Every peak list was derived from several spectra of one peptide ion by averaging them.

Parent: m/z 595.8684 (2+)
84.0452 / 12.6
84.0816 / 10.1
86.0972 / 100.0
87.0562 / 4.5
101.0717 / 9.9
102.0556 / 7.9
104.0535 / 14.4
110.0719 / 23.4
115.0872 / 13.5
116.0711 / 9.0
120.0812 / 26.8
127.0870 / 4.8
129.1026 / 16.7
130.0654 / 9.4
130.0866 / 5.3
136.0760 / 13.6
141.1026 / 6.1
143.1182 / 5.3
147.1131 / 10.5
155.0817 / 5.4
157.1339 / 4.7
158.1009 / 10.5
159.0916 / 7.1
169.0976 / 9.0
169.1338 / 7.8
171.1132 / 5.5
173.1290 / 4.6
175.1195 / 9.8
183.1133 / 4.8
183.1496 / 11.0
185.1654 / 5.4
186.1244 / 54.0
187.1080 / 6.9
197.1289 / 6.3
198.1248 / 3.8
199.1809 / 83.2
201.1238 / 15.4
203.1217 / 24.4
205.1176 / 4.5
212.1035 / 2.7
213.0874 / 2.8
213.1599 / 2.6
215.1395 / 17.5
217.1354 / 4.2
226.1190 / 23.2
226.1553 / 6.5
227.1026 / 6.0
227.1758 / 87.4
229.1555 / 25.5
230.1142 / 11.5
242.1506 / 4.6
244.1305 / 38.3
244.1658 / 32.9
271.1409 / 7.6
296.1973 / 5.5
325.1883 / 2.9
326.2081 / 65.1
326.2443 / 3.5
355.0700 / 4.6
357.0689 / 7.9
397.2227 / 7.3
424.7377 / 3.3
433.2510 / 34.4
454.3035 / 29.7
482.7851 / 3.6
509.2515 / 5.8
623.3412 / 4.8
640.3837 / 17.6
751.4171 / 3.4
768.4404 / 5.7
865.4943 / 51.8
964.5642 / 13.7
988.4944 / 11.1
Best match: LIVPQWPLPK
Conf.: almost certain, 99%
PTMs: none | Formula: C60H95N13O12
Matched peaks: 147.11 y1 | 244.17 y2 | 454.30 y4 | 640.38 y5 | 768.44 y6 | 865.49 y7 | 433.25 y7²⁺ | 964.56 y8 | 482.79 y8²⁺ | 227.18 b2 | 326.24 b3 | 129.10 y1-H2O | 130.09 y1-NH3 | 226.16 y2-H2O | 751.42 y6-NH3 | 424.74 y7-NH3²⁺ | 199.18 a2 | 169.13 internal VP-CO | 185.17 internal IV-CO | 197.13 internal VP | 198.12 internal PQ-CO | 213.16 internal IV | 226.12 internal PQ | 325.19 internal VPQ | 397.22 internal WPL | 509.25 internal PQWP | 84.05 immonium Q-NH3 | 84.08 immonium K-NH3 | 86.10 immonium L/I | 101.07 immonium Q | 159.09 immonium W

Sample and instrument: The origin of the sample is Escherichia coli. Fragmentation was carried out by HCD.